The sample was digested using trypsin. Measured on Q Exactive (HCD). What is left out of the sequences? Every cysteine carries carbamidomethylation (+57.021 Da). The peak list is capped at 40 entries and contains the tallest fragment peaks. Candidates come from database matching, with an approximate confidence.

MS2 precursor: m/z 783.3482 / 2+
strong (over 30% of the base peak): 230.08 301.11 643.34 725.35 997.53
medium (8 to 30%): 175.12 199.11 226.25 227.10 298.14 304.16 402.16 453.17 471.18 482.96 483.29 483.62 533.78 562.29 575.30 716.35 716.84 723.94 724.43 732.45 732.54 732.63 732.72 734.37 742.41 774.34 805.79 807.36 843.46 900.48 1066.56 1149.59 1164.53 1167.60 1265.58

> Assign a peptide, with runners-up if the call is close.
NDATS(ph)PGTVPEIER
Confidence: 0.99

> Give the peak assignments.
175.12 (y1), 199.11 (int PE-CO), 227.10 (int PE), 230.08 (b2), 301.11 (b3), 304.16 (y2), 402.16 (b4), 471.18 (b5-H3PO4), 533.78 (y10-H3PO4^2), 643.34 (y5), 742.41 (y6), 774.34 (parent-H2O^2), 843.46 (y7), 900.48 (y8), 997.53 (y9), 1066.56 (y10-H3PO4), 1164.53 (y10), 1167.60 (y11-H3PO4), 1265.58 (y11)

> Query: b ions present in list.
b2, b3 and b4.

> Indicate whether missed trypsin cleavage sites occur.
No, none.